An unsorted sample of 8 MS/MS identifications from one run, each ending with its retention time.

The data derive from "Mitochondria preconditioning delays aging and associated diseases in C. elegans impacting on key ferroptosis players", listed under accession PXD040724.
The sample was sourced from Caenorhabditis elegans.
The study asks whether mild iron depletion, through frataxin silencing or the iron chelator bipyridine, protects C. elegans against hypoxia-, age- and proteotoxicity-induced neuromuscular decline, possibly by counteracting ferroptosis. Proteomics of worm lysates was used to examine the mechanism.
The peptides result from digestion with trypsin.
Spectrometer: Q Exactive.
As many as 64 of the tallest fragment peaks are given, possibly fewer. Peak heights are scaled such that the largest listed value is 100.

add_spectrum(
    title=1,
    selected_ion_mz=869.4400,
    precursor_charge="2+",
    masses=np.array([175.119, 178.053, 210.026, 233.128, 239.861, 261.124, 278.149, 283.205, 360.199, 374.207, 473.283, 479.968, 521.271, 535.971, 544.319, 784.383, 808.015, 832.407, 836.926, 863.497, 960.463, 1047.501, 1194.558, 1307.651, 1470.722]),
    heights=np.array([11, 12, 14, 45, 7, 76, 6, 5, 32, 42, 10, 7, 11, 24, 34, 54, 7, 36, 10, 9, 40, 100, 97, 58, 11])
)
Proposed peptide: VAPYLFSQC(+57.02)QAINAR, 0.99
Fragment matches: 175.119 is y1 | 233.128 is internal-PY-CO | 261.124 is internal-PY | 360.199 is y3 | 374.207 is internal-PYL | 473.283 is y4 | 544.319 is b5 | 784.383 is y13²⁺ | 832.407 is y7 | 960.463 is y8 | 1047.501 is y9 | 1194.558 is b10 | 1307.651 is y11 | 1470.722 is y12
Elution time: 99.5 minutes

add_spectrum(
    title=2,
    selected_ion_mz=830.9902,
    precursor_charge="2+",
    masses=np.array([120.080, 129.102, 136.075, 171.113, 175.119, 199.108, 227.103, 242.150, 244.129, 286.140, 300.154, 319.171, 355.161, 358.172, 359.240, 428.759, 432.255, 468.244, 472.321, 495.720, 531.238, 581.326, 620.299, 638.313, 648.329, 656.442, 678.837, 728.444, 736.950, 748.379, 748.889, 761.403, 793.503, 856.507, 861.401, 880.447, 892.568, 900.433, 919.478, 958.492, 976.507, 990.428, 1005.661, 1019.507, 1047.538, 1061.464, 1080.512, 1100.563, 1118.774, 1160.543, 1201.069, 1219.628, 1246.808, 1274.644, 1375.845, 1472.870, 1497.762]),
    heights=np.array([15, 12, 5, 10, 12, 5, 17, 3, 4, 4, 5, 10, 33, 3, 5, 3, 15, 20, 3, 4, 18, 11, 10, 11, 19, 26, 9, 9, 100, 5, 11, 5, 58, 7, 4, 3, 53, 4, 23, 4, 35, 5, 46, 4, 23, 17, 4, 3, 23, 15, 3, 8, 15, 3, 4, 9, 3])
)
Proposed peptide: STPEQLIVHALLALR, 0.99
Fragment matches: 171.113 is internal-TP-CO | 175.119 is y1 | 199.108 is internal-TP | 227.103 is internal-PE | 242.150 is internal-QL | 286.140 is b3 | 355.161 is internal-PEQ | 359.240 is y3 | 468.244 is internal-PEQL | 472.321 is y4 | 581.326 is internal-PEQLI | 638.313 is b6-H2O | 656.442 is y6 | 728.444 is y13-NH3²⁺ | 736.950 is y13²⁺ | 793.503 is y7 | 892.568 is y8 | 1005.661 is y9 | 1246.808 is y11 | 1375.845 is y12 | 1472.870 is y13
Elution time: 173.0 minutes

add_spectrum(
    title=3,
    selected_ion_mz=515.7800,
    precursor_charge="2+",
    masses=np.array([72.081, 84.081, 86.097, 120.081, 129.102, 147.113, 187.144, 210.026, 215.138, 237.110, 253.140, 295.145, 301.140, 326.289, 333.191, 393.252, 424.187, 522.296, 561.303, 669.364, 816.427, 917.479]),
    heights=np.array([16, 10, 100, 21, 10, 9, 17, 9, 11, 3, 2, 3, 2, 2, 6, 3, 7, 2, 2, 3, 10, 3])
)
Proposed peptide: ITFFEFVK, 0.90
Fragment matches: 72.081 is immonium V | 84.081 is immonium K-NH3 | 86.097 is immonium L/I | 120.081 is immonium F | 129.102 is y1-H2O | 147.113 is y1 | 187.144 is a2 | 215.138 is b2 | 253.140 is y4-NH3²⁺ | 295.145 is internal-FF | 393.252 is y3 | 424.187 is internal-FFE | 522.296 is y4 | 669.364 is y5 | 816.427 is y6 | 917.479 is y7
Elution time: 132.3 minutes

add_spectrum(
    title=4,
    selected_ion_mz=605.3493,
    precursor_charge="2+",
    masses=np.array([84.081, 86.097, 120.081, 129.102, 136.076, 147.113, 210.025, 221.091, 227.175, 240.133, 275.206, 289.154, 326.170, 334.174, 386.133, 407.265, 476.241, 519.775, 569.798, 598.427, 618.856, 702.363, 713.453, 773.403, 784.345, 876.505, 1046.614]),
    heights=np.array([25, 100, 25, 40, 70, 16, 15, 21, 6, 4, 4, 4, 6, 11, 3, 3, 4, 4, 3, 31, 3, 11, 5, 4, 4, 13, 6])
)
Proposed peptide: YGLYDPILKK, 0.99
Fragment matches: 84.081 is immonium K-NH3 | 86.097 is immonium L/I | 129.102 is y1-H2O | 136.076 is immonium Y | 147.113 is y1 | 221.091 is b2 | 227.175 is internal-IL | 275.206 is y2 | 326.170 is internal-DPI | 334.174 is b3 | 598.427 is y5 | 713.453 is y6 | 876.505 is y7 | 1046.614 is y9
Elution time: 76.9 minutes

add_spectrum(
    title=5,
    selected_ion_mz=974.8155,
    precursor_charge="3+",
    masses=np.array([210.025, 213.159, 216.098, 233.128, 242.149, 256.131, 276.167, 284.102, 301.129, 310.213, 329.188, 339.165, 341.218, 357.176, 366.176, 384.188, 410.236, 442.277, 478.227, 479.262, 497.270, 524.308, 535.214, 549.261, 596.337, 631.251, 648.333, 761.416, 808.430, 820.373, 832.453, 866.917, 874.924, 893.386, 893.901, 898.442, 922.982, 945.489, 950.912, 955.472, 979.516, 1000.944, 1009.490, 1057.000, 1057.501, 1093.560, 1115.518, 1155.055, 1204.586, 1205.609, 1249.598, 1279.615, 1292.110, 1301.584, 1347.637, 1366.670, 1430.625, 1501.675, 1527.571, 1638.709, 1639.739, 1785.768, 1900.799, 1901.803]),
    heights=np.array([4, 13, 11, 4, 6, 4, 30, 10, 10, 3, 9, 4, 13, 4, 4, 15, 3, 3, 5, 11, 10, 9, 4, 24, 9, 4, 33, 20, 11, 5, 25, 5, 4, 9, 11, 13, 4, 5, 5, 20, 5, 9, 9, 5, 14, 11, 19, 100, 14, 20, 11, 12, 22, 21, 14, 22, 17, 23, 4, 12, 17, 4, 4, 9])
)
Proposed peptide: VIQSSVPVIVDFHAEWC(+57.02)GPC(+57.02)QALGPR, 0.99
Fragment matches: 213.159 is b2 | 216.098 is internal-QS | 242.149 is internal-IQ | 310.213 is internal-PVI | 329.188 is y3 | 341.218 is b3 | 410.236 is b4-H2O | 442.277 is y4 | 497.270 is b5-H2O | 524.308 is internal-PVIVD | 596.337 is b6-H2O | 893.386 is y15²⁺ | 898.442 is y8 | 950.912 is y16²⁺ | 955.472 is y9 | 1057.000 is y18²⁺ | 1115.518 is y10 | 1155.055 is y20²⁺ | 1204.586 is y21²⁺ | 1301.584 is y11 | 1430.625 is y12 | 1501.675 is y13 | 1638.709 is y14 | 1785.768 is y15 | 1900.799 is y16 | 1901.803 is y16 M+1
Elution time: 141.6 minutes

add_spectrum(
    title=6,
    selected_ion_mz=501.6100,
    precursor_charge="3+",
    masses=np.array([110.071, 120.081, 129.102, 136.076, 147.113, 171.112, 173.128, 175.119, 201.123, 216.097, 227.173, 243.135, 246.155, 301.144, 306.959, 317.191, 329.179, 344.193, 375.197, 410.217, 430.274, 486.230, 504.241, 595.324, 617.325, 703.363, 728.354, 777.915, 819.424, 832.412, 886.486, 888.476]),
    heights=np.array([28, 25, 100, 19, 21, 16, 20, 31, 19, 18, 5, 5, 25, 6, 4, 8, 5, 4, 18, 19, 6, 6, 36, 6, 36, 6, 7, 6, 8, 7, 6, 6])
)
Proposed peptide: LKSQLTSQLEEAR, 0.98
Fragment matches: 175.119 is y1 | 246.155 is y2 | 329.179 is internal-SQL | 344.193 is internal-KSQ | 375.197 is y3 | 486.230 is y4-H2O | 504.241 is y4 | 617.325 is y5 | 728.354 is y6-NH3 | 832.412 is y7 | 886.486 is b8
Elution time: 49.8 minutes

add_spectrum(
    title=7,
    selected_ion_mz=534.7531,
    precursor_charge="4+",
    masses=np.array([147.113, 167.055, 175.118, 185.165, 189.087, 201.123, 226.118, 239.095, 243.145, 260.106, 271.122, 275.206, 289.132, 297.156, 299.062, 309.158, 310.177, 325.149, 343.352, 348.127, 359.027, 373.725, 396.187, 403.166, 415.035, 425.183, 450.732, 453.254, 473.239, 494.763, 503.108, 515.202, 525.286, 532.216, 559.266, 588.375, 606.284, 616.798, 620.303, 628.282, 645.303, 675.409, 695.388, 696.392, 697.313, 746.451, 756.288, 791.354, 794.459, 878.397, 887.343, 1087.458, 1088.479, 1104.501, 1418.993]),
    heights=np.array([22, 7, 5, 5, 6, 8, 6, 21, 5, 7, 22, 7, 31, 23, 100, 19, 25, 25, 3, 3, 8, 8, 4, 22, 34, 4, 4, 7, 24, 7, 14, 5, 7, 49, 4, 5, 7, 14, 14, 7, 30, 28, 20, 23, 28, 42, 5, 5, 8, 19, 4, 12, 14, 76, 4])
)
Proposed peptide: NKC(+57.02)ELVC(+57.02)KPESGNFYYK, 0.99
Fragment matches: 147.113 is y1 | 226.118 is b2-NH3 | 243.145 is b2 | 310.177 is y2 | 396.187 is y6²⁺ | 403.166 is internal-C(+57.02)EL | 425.183 is internal-NFY | 473.239 is y3 | 515.202 is b4-NH3 | 532.216 is b4 | 616.798 is y10²⁺ | 620.303 is y4 | 628.282 is b5-NH3 | 645.303 is b5 | 878.397 is y7 | 1087.458 is y9-NH3 | 1104.501 is y9
Elution time: 52.6 minutes

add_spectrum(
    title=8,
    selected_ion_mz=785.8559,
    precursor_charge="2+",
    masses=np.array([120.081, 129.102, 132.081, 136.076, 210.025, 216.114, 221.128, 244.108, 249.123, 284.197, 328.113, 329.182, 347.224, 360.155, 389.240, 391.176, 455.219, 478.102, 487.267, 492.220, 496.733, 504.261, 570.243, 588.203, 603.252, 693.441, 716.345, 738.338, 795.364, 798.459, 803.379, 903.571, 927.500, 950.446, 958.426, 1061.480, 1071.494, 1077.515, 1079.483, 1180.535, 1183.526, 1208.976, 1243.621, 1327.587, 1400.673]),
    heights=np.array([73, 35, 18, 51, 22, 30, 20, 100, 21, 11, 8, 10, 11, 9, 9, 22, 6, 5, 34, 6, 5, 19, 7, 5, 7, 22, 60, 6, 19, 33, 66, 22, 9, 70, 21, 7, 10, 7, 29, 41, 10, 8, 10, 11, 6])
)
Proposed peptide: GWFTEFSPDDLEK, 0.99
Fragment matches: 120.081 is immonium F | 129.102 is y1-H2O | 216.114 is a2 | 221.128 is internal-FT-CO | 244.108 is b2 | 249.123 is internal-FT | 328.113 is internal-PDD | 389.240 is y3 | 391.176 is b3 | 492.220 is b4 | 504.261 is y4 | 570.243 is internal-PDDLE | 603.252 is b5-H2O | 716.345 is y6 | 803.379 is y7 | 950.446 is y8 | 1061.480 is y9-H2O | 1079.483 is y9 | 1180.535 is y10 | 1327.587 is y11
Elution time: 140.7 minutes